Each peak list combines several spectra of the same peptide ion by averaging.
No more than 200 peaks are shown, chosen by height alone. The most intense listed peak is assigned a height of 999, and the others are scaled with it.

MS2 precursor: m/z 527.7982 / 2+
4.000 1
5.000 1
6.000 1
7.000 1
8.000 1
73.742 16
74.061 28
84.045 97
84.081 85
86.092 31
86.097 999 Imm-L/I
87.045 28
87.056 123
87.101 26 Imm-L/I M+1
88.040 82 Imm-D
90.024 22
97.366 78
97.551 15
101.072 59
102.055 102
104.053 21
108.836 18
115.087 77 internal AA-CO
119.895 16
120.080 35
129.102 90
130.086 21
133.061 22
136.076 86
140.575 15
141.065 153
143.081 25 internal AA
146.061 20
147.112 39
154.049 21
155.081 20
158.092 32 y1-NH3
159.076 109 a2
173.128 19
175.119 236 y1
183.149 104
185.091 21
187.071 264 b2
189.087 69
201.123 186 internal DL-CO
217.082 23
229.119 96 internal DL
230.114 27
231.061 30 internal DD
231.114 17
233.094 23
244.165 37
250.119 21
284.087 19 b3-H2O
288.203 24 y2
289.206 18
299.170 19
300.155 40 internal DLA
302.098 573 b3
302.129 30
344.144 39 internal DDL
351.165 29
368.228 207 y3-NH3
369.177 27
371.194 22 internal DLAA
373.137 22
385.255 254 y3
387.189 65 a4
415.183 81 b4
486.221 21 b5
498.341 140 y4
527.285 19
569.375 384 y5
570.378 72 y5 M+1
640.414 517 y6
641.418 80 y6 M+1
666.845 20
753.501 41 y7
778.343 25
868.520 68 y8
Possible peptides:
- ADDLAAIPLR	very high
Formula: C46H79N13O15 | Theoretical neutral mass: 1053.5819 Da | Matched intensity: 72% | Bond coverage: 8 of 9 | Source protein: 3-oxoadipyl-CoA/3-oxo-5,6-dehydrosuberyl-CoA thiolase (paaJ, P0C7L2) | Protein positions: 26-35 | Order not fixed by the main ion series: A1-D2

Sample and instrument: Derived from Escherichia coli. Fragmentation = HCD.